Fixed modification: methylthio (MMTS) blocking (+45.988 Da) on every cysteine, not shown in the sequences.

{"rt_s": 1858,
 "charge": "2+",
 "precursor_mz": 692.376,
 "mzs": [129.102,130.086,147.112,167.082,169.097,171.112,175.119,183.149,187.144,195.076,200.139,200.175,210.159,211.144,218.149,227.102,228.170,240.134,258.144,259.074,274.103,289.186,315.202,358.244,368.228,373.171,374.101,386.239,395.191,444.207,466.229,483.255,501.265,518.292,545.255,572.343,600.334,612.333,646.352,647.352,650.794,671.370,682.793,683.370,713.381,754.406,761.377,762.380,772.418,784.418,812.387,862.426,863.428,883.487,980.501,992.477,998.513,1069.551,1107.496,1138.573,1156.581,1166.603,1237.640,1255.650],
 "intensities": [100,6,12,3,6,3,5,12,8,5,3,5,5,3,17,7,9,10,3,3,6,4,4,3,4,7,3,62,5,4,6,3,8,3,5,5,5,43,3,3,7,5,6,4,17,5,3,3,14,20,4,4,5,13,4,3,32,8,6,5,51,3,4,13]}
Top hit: KVSADVATPEPAAK
Estimated probability: 99%
Lower-ranked matches: none close
PTMs: none
Molecular formula: C60H102N16O21
Explained intensity: 85%
Bonds covered: 12 of 13
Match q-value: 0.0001
From protein: Uncharacterized protein (AXG93_4486s1110, A0A176W938)
Position in protein: 434-447
Taxon: Marchantia polymorpha
Precursor neutral mass: 1382.737 Da
Annotated peaks: {"y1-18": 129.102, "b4": 386.239, "y12": 1156.581, "y6": 612.333, "b10": 998.513, "y8": 784.418, "y2": 218.149, "y7": 713.381, "b8": 772.418, "y9": 883.487, "y13": 1255.650, "y1": 147.112, "int PAA": 240.134, "b2": 228.170, "y11": 1069.551, "b5": 501.265, "int PE": 227.102, "int VSAD": 373.171, "y1-17": 130.086, "int SAD": 274.103, "int PA": 169.097, "int PEPAA": 466.229, "y12-18": 1138.573, "b8-18": 754.406, "a2": 200.175, "b7": 671.370, "b6": 600.334, "int PEPA": 395.191, "b2-18": 210.159, "a6": 572.343, "b10-18": 980.501, "b13": 1237.640, "precursor-18^2": 683.370, "b3": 315.202, "b4-18": 368.228, "y3": 289.186, "b2-17": 211.144, "int VA": 171.112, "int VSA": 258.144, "y2-18": 200.139, "b12": 1166.603, "a4": 358.244, "b5-18": 483.255}

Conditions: Sample origin: Marchantia polymorpha. Enzymatic digestion was performed using trypsin. Peptides were fragmented with HCD and the spectra were recorded on Orbitrap Exploris 480.